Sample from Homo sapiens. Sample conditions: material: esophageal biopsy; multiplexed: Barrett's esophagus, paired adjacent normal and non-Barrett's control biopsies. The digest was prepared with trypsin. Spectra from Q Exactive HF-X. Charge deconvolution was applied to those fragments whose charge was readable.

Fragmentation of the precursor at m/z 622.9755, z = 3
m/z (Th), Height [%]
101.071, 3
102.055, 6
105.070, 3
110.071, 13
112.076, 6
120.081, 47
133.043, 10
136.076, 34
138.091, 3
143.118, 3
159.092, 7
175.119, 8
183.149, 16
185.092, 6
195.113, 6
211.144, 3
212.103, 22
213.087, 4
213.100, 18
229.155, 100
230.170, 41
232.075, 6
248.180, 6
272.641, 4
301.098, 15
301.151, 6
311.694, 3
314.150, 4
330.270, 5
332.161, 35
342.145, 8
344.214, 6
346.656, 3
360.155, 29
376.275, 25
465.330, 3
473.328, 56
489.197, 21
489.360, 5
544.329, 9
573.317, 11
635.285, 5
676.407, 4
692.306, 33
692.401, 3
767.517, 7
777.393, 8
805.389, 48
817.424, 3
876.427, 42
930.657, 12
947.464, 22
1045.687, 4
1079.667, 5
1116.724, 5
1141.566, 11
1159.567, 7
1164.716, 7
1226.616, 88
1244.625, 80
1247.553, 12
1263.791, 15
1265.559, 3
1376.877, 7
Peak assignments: {"y2+ +PL": 229.155, "b1+ +(tmt)-N": 344.214, "b3+ +MC(cam)": 635.285, "b4+ +G": 692.306, "b5+ +L": 805.389, "b6+ +A": 876.427, "b7+ +A": 947.464, "b10+ +C(cam)AS": 1265.559, "y2-H2O+": 211.144, "b10-H2O+": 1247.553, "a5+": 777.393, "imm(C(cam))": 133.043, "imm(Y)": 136.076, "whole tag": 230.170}
Candidate: (tmt)-NMC(cam)GLAAC(cam)ASYPIPL, confident, 99%
Formula: C78[13C]4H132N19[15N]O23S3
Calculated mass: 1865.9041 Da
Precursor error: +0.3 ppm
Explained intensity: 35%
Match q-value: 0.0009
Protein: Pro-cathepsin H (CTSH, P09668)
Position in protein: 320-334
Measured neutral mass: 1865.905 Da
Order taken from the database: M2-C3, C8-S10, Y11-I13, P14-L15